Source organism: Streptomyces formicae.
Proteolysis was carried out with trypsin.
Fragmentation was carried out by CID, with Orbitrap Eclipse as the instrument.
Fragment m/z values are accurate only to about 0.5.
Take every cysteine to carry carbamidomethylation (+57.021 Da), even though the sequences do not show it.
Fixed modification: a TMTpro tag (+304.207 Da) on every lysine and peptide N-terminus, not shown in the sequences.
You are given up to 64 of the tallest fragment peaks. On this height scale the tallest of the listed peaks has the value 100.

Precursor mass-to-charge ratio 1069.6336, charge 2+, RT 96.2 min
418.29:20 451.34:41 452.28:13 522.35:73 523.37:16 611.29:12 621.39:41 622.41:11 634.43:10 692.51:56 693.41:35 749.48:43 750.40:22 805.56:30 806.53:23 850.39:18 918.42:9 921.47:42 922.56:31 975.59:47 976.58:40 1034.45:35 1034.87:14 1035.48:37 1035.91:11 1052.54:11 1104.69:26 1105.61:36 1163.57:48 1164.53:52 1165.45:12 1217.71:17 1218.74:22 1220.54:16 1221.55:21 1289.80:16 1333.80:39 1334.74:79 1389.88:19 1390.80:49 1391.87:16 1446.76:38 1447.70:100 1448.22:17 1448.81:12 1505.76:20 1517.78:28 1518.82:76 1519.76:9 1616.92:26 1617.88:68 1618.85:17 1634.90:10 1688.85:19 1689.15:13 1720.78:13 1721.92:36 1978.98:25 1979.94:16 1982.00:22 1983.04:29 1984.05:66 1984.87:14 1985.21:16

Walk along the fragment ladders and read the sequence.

Charge 2+ and m/z 1069.6336 put the neutral mass of the precursor at 2137.253 Da.

Starting from water plus a proton (19.018), the y series reads from the C-terminus:
y1 451.34: +432.32 = K(+304.21)
y2 522.35: +71.01 = A
y3 621.39: +99.04 = V
y4 692.51: +71.12 = A
y5 805.56: +113.05 = L/I
y7 975.59: +170.03 = a gap that fits A + V, or G + L/I (order open)
y8 1104.69: +129.10 = E
y9 1217.71: +113.02 = L/I
y11 1389.88: +172.17 = a gap that fits A + T, or D + G (order open)
From: last y ion; to: whole peptide (MH+); difference: 748.38 = an open gap

b-ion series, N-terminus onward, starting at 1.007 (a proton):
b1 418.29: +417.28 = L/I with the terminal +304.21
b3 634.43: +216.14 = a gap that fits D + T, or E + S (order open)
b4 749.48: +115.05 = D
b5 850.39: +100.91 = T
b6 921.47: +71.08 = A
b7 1034.45: +112.98 = L/I
b8 1163.57: +129.12 = E
b9 1220.54: +56.97 = G
b10 1333.80: +113.26 = L/I
b11 1446.76: +112.96 = L/I
b12 1517.78: +71.02 = A
b13 1616.92: +99.14 = V
How far from the last b ion to MH+ minus water? 503.33 = a gap that fits A + K(+304.21) (order open)

The steps fix L(216.14 Da)DTALEGLLAVAK, where a mass stands for residues that they leave open. Any L could be I.

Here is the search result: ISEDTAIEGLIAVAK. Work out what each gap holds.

216.14: SE, 216.075 by calculation
Peptide mass: 2137.249 Da (calculated).

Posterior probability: 0.99
Explained peaks: {"y(1)": 451.34, "y(2)": 522.35, "y(3)": 621.39, "y(4)": 692.51, "y(5)": 805.56, "y(7)": 975.59, "y(8)": 1104.69, "y(9)": 1217.71, "y(11)": 1389.88, "b(1)": 418.29, "b(3)": 634.43, "b(4)": 749.48, "b(5)": 850.39, "b(6)": 921.47, "b(7)": 1034.45, "b(8)": 1163.57, "b(9)": 1220.54, "b(10)": 1333.80, "b(11)": 1446.76, "b(12)": 1517.78, "b(13)": 1616.92, "y(1) M+1": 452.28, "y(2) M+1": 523.37, "y(3) M+1": 622.41, "b(4) M+1": 750.40, "b(6) M+1": 922.56}